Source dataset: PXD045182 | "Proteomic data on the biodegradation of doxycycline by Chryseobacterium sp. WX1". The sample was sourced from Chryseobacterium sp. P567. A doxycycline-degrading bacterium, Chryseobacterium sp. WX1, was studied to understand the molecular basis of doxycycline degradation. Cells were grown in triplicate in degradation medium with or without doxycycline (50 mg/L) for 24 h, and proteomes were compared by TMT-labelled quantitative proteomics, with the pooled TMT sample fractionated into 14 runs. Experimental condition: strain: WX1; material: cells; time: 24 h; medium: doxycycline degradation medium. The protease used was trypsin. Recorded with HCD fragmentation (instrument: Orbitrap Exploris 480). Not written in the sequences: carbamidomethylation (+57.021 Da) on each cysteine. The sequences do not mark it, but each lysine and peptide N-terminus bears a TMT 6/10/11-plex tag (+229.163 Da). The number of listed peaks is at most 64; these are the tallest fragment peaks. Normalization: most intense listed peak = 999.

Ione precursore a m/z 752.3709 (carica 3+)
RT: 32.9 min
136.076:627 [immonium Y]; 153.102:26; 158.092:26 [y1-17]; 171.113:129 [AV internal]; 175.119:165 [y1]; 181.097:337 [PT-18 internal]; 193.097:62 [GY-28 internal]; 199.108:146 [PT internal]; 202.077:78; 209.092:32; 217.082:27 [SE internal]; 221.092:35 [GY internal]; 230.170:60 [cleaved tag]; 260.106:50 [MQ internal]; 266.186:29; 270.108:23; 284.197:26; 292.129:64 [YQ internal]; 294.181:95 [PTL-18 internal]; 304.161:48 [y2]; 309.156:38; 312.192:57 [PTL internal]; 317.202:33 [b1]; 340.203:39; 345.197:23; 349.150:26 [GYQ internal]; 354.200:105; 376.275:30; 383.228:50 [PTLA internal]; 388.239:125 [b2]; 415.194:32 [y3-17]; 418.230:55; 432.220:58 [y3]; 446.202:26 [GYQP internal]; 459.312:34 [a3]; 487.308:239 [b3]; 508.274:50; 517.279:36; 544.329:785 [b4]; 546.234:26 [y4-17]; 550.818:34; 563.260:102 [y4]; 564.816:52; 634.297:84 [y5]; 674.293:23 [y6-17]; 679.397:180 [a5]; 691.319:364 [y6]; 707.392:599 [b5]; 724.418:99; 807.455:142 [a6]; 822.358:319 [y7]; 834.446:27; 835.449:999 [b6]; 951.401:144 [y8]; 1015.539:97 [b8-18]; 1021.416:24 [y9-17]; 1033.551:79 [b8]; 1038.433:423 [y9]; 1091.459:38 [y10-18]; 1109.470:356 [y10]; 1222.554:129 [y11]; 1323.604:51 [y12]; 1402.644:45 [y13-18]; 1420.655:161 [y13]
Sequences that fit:
- SAVGYQPTLASEMGAMQER	confident
Precursor mass error: -0.7 ppm | Intensity explained: 91% | Backbone bonds with an ion: 18 of 18 | Measured neutral mass: 2254.091 Da | Peptide ends: one end was not made by the enzyme | Residues the ladder does not order: none